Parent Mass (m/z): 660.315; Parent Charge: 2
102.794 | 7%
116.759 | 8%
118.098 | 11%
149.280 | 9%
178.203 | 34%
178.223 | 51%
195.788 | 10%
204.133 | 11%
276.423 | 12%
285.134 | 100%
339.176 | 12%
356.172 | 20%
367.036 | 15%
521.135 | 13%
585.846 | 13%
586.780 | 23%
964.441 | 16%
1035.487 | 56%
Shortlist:
1) FHAQSESETVGK 90%
PTMs: none
Monoisotopic mass: 1318.6153 Da
Bonds covered: 4 of 11
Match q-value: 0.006
Measured neutral mass: 1318.615 Da
Termini: one end was not made by the enzyme
Order taken from the database: Q4-V10, G11-K12
Peak identities:
- 204.133: y2
- 285.134: b2
- 356.172: b3
- 586.780: y11++
- 964.441: y9
- 1035.487: y10

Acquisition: Synthetic tryptic peptide pools, 1 h LC gradient, Orbitrap Fusion Lumos, DDA with HCD, ion trap CID, ETD fragmentation methods. The sample: run type: standard; material: synthetic tryptic peptide pool. Acquired with HCD fragmentation. These are synthetic peptides, not a digest.